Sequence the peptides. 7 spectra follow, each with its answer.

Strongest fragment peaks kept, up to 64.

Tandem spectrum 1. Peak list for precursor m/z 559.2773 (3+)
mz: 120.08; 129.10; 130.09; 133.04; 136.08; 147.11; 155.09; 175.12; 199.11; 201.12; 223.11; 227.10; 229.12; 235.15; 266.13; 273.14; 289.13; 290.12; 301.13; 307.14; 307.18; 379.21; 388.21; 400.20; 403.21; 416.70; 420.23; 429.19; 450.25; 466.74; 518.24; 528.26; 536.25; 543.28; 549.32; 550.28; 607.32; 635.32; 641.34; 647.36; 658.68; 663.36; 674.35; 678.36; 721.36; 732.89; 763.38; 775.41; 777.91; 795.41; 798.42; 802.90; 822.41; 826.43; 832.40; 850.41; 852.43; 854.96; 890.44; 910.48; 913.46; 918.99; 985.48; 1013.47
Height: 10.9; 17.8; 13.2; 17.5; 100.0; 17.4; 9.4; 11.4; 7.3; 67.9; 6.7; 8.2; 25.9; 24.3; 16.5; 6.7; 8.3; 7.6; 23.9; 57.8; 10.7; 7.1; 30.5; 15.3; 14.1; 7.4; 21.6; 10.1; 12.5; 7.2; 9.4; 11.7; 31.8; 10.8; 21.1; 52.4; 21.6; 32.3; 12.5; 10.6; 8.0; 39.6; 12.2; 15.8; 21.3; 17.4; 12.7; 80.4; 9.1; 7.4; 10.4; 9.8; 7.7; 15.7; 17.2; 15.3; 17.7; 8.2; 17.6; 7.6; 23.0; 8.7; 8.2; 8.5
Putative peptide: RYESVQSYLFNNR
Confidence: 0.99
Molecular formula: C74H110N22O23
Annotation: 175.12 [y1], 403.21 [y3], 550.28 [y4], 663.36 [y5], 826.43 [y6], 913.46 [y7], 536.25 [b4], 635.32 [b5], 763.38 [b6], 850.41 [b7], 1013.47 [b8], 518.24 [b4-H2O], 832.40 [b7-H2O], 416.70 [b7-H2O²⁺], 607.32 [a5], 822.41 [a7], 985.48 [a8], 120.08 [imm(F)], 136.08 [imm(Y)]

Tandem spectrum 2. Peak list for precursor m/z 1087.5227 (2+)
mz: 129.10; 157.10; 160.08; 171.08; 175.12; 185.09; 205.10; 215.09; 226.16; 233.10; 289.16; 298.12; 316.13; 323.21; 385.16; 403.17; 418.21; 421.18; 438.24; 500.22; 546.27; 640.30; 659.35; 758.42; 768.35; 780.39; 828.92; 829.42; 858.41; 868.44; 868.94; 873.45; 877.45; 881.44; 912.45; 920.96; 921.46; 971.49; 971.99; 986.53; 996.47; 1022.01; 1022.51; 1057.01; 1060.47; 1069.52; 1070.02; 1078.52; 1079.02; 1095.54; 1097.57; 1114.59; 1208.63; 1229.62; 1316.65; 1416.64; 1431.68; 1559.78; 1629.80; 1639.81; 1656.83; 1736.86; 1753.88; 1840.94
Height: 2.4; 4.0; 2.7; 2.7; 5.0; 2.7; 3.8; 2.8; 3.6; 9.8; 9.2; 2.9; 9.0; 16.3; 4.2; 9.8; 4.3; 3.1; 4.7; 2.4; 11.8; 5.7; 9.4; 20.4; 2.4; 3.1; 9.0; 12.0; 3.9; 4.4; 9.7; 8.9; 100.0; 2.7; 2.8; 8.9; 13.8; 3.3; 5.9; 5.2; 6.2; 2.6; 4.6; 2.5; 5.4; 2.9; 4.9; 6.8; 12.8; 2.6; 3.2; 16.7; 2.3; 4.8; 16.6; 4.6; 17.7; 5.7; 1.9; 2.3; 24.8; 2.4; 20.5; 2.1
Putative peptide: MTTSPPKDSDQLDVIQENR
Confidence: 0.99
Molecular formula: C89H148N26O35S
Annotation: 175.12 [y1], 289.16 [y2], 418.21 [y3], 546.27 [y4], 659.35 [y5], 758.42 [y6], 873.45 [y7], 986.53 [y8], 1114.59 [y9], 1229.62 [y10], 1316.65 [y11], 1431.68 [y12], 1559.78 [y13], 780.39 [y13²⁺], 1656.83 [y14], 828.92 [y14²⁺], 1753.88 [y15], 877.45 [y15²⁺], 920.96 [y16²⁺], 971.49 [y17²⁺], 1022.01 [y18²⁺], 233.10 [b2], 421.18 [b4], 858.41 [b8], 1060.47 [b10], 1416.64 [b13], 1097.57 [y9-NH3], 1639.81 [y14-NH3], 1736.86 [y15-NH3], 868.44 [y15-H2O²⁺], 868.94 [y15-NH3²⁺], 912.45 [y16-NH3²⁺], 215.09 [b2-H2O], 316.13 [b3-H2O], 403.17 [b4-H2O], 500.22 [b5-H2O], 205.10 [a2], 1078.52 [parent-H2O²⁺], 1079.02 [parent-NH3²⁺], 157.10 [int(SP-CO)], 185.09 [int(SP)], 226.16 [int(PK)], 323.21 [int(PPK)], 438.24 [int(PPKD)], 640.30 [int(PPKDSD)], 829.42 [y14²⁺ 13C], 921.46 [y16²⁺ 13C], 971.99 [y17²⁺ 13C], 1022.51 [y18²⁺ 13C]

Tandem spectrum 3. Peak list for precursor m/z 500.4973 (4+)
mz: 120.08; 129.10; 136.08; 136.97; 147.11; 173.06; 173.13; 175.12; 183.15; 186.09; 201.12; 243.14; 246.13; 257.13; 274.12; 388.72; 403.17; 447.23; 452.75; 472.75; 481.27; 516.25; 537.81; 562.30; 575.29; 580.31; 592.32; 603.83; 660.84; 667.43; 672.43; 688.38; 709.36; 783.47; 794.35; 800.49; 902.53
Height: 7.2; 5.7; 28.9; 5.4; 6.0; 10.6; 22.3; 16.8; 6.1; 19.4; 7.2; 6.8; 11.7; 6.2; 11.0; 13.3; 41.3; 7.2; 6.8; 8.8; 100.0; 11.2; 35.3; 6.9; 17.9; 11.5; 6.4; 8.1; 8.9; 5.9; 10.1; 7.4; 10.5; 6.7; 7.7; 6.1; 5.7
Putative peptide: C[Carbamidomethyl]LEIYDMIGQAISSSRR
Confidence: 0.99
Molecular formula: C83H139N25O28S2
Annotation: 175.12 [y1], 592.32 [y5], 388.72 [y7²⁺], 452.75 [y8²⁺], 481.27 [y9²⁺], 537.81 [y10²⁺], 660.84 [y12²⁺], 274.12 [b2], 403.17 [b3], 516.25 [b4], 794.35 [b6], 575.29 [y5-NH3], 688.38 [y6-NH3], 472.75 [y9-NH3²⁺], 246.13 [a2], 173.13 [int(IS-CO)], 186.09 [int(GQ)], 201.12 [int(IS)], 243.14 [int(LE)], 257.13 [int(GQA)], 136.08 [imm(Y)]

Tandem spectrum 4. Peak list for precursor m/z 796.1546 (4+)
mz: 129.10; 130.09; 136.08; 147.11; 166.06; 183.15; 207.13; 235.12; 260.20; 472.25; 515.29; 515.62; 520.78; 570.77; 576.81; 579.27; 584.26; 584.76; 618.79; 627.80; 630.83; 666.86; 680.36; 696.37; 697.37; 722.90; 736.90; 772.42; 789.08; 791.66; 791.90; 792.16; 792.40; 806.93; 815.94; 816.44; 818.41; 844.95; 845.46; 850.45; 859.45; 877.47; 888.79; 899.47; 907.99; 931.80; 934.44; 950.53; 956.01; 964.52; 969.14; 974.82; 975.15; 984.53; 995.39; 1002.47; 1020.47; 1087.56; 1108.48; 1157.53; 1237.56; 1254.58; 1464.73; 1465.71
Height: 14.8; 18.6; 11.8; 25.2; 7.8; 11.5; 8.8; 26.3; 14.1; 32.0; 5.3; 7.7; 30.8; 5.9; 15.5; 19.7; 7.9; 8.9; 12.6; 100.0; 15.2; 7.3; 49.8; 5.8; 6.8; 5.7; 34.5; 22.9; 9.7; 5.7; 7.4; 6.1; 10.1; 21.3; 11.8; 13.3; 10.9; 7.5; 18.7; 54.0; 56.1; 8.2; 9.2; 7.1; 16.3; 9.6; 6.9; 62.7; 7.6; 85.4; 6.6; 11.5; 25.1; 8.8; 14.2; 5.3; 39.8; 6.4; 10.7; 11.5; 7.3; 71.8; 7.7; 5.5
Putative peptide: RSLDSPRLDGYVLASSPIPHSDWNEELK
Confidence: 0.99
Molecular formula: C140H217N39O46
Annotation: 147.11 [y1], 260.20 [y2], 818.41 [y6], 1020.47 [y8], 1157.53 [y9], 579.27 [y9²⁺], 1254.58 [y10], 627.80 [y10²⁺], 1464.73 [y12], 472.25 [b4], 520.78 [b9²⁺], 630.83 [b11²⁺], 680.36 [b12²⁺], 736.90 [b13²⁺], 772.42 [b14²⁺], 515.29 [b14³⁺], 815.94 [b15²⁺], 859.45 [b16²⁺], 907.99 [b17²⁺], 964.52 [b18²⁺], 888.79 [b24³⁺], 931.80 [b25³⁺], 974.82 [b26³⁺], 129.10 [y1-H2O], 130.09 [y1-NH3], 1002.47 [y8-H2O], 570.77 [y9-NH3²⁺], 1237.56 [y10-NH3], 618.79 [y10-H2O²⁺], 806.93 [b15-H2O²⁺], 850.45 [b16-H2O²⁺], 899.47 [b17-NH3²⁺], 956.01 [b18-NH3²⁺], 791.66 [parent-H2O⁴⁺], 791.90 [parent-NH3⁴⁺], 207.13 [int(PH-CO)], 235.12 [int(PH)], 136.08 [imm(Y)], 792.16 [parent-NH3⁴⁺ 13C], 792.40 [parent-NH3⁴⁺ 13C2], 816.44 [b15²⁺ 13C], 975.15 [b26³⁺ 13C]

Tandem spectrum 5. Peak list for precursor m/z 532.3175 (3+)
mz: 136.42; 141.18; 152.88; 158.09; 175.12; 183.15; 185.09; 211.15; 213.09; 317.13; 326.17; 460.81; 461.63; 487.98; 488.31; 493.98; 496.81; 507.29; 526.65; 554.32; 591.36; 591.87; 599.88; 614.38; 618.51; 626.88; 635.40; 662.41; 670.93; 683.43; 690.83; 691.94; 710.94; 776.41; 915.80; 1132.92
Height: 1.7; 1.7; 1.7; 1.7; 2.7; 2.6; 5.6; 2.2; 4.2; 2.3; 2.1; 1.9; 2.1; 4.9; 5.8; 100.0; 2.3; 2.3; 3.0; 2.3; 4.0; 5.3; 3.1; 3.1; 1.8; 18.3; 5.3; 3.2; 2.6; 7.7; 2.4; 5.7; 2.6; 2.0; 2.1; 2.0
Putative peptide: DPLAALRVRDILSR
Confidence: 0.90
Molecular formula: C69H123N23O20
Annotation: 175.12 [y1], 599.88 [y10²⁺], 635.40 [y11²⁺], 691.94 [y12²⁺], 461.63 [y12³⁺], 493.98 [y13³⁺], 213.09 [b2], 326.17 [b3], 496.81 [b9²⁺], 554.32 [b10²⁺], 158.09 [y1-NH3], 591.36 [y10-NH3²⁺], 626.88 [y11-NH3²⁺], 683.43 [y12-NH3²⁺], 185.09 [a2], 526.65 [parent-NH3³⁺], 591.87 [y10-NH3²⁺ 13C]

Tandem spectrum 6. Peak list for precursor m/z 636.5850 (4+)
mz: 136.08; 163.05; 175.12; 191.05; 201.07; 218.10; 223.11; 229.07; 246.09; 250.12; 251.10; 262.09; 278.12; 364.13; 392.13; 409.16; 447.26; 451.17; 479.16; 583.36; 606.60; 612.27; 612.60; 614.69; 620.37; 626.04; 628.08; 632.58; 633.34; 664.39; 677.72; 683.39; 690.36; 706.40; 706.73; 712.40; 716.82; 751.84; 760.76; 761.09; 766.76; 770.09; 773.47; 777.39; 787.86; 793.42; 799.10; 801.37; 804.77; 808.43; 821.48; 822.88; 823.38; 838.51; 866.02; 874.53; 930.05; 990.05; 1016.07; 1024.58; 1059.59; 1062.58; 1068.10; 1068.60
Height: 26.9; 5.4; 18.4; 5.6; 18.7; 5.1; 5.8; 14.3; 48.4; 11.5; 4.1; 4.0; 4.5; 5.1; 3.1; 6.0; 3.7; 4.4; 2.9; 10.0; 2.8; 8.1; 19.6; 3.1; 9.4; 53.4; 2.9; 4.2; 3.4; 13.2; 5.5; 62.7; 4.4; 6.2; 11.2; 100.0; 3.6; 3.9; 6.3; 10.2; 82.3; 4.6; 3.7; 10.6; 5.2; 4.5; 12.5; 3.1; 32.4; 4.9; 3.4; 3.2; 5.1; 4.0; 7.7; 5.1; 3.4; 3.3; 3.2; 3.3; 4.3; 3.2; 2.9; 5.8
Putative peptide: MNYSGDQGQTIRQLISAHVLRR
Confidence: 0.90
Molecular formula: C107H179N37O33S
Annotation: 175.12 [y1], 838.51 [y7], 874.53 [y15²⁺], 583.36 [y15³⁺], 626.04 [y16³⁺], 664.39 [y17³⁺], 1024.58 [y18²⁺], 683.39 [y18³⁺], 1068.10 [y19²⁺], 712.40 [y19³⁺], 766.76 [y20³⁺], 804.77 [y21³⁺], 246.09 [b2], 409.16 [b3], 821.48 [y7-NH3], 773.47 [y13-NH3²⁺], 866.02 [y15-NH3²⁺], 930.05 [y16-NH3²⁺], 1016.07 [y18-NH3²⁺], 1059.59 [y19-NH3²⁺], 229.07 [b2-NH3], 392.13 [b3-NH3], 479.16 [b4-NH3], 218.10 [a2], 223.11 [int(YS-CO)], 250.12 [int(NY-CO)], 251.10 [int(YS)], 278.12 [int(NY)], 136.08 [imm(Y)], 1068.60 [y19²⁺ 13C]

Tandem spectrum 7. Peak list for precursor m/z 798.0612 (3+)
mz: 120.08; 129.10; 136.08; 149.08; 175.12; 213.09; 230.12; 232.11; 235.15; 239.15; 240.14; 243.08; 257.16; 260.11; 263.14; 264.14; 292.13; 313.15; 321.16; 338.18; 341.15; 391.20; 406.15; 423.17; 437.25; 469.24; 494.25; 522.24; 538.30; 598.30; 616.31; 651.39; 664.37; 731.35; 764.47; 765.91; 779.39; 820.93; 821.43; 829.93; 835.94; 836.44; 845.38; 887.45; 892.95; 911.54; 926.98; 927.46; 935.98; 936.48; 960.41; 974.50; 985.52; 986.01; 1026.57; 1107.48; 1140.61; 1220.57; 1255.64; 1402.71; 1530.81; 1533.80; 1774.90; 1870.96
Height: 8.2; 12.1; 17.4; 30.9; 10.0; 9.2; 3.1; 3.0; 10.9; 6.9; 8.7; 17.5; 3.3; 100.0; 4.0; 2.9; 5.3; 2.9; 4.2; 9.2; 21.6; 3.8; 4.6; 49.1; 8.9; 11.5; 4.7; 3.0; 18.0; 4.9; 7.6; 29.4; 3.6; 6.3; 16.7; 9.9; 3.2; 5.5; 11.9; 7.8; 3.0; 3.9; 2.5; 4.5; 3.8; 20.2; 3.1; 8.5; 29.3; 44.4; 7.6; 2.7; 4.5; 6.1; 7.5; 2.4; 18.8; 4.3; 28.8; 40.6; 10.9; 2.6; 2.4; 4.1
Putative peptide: MQYVPDQKFDNDFILTVYR
Confidence: 0.99
Molecular formula: C110H162N26O32S
Annotation: 175.12 [y1], 338.18 [y2], 437.25 [y3], 538.30 [y4], 651.39 [y5], 764.47 [y6], 911.54 [y7], 1026.57 [y8], 1140.61 [y9], 1255.64 [y10], 1402.71 [y11], 1530.81 [y12], 765.91 [y12²⁺], 829.93 [y13²⁺], 887.45 [y14²⁺], 1870.96 [y15], 935.98 [y15²⁺], 985.52 [y16²⁺], 260.11 [b2], 423.17 [b3], 522.24 [b4], 321.16 [y2-NH3], 820.93 [y13-H2O²⁺], 821.43 [y13-NH3²⁺], 926.98 [y15-H2O²⁺], 927.46 [y15-NH3²⁺], 243.08 [b2-NH3], 406.15 [b3-NH3], 232.11 [a2], 494.25 [a4], 213.09 [int(PD)], 235.15 [int(YV-CO)], 257.16 [int(QK)], 263.14 [int(YV)], 264.14 [int(QY-CO)], 292.13 [int(QY)], 341.15 [int(PDQ)], 391.20 [int(QYV)], 469.24 [int(PDQK)], 616.31 [int(PDQKF)], 731.35 [int(PDQKFD)], 120.08 [imm(F)], 136.08 [imm(Y)], 936.48 [y15²⁺ 13C], 986.01 [y16²⁺ 13C]

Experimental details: Peptides were generated by digestion with trypsin. Fragment spectra were generated by HCD and measured on Orbitrap Exploris 480.